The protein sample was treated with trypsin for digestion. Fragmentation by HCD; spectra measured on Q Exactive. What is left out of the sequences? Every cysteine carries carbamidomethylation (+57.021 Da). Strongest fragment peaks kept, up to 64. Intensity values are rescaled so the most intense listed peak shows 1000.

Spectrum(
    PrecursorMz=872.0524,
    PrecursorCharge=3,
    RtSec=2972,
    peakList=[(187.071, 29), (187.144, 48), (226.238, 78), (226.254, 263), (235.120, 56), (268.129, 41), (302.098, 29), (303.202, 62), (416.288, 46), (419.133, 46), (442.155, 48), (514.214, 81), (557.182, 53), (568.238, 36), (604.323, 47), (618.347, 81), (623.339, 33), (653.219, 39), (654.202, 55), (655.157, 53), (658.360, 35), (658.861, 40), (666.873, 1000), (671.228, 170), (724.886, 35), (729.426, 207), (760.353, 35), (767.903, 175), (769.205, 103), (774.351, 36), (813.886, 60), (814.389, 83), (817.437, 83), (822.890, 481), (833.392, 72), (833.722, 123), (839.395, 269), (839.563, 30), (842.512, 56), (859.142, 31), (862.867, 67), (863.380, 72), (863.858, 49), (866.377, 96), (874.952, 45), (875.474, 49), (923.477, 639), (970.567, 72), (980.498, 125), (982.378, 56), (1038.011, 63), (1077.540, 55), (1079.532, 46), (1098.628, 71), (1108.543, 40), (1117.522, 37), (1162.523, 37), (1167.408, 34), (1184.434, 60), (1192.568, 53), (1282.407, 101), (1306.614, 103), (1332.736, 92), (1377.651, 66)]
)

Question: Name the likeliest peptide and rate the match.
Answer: {"ADDGT[+79.9663]DNPDVSDPHQQIPSEIKR": "99%"}

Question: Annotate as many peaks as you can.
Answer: [(187.071, "b2"), (235.120, "internal-PH"), (302.098, "b3"), (442.155, "b5-H3PO4"), (514.214, "internal-PDVSD"), (557.182, "b6-H3PO4"), (604.323, "internal-PHQQI"), (618.347, "y10^2"), (655.157, "b6"), (658.360, "y11-NH3^2"), (658.861, "y11-NH3^2 isotope"), (666.873, "y11^2"), (671.228, "b7-H3PO4"), (729.426, "y6"), (767.903, "y13^2"), (769.205, "b7"), (817.437, "y14^2"), (839.395, "p-H3PO4^3"), (842.512, "y7"), (866.377, "p-NH3^3"), (874.952, "y15^2"), (923.477, "y16^2"), (970.567, "y8"), (980.498, "y17^2"), (982.378, "b10-H3PO4"), (1038.011, "y18^2"), (1079.532, "y19-H3PO4^2"), (1098.628, "y9"), (1184.434, "b12-H3PO4"), (1282.407, "b12"), (1332.736, "y11")]

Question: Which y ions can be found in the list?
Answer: y6, y7, y8, y9, y10, y11, y13, y14, y15, y16, y17 and y18.

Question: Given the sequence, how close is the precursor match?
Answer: m/z (calc) = 872.0521; error = +0.4 ppm.

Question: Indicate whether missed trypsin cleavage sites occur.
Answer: No cut occurred after K22, so the count is 1.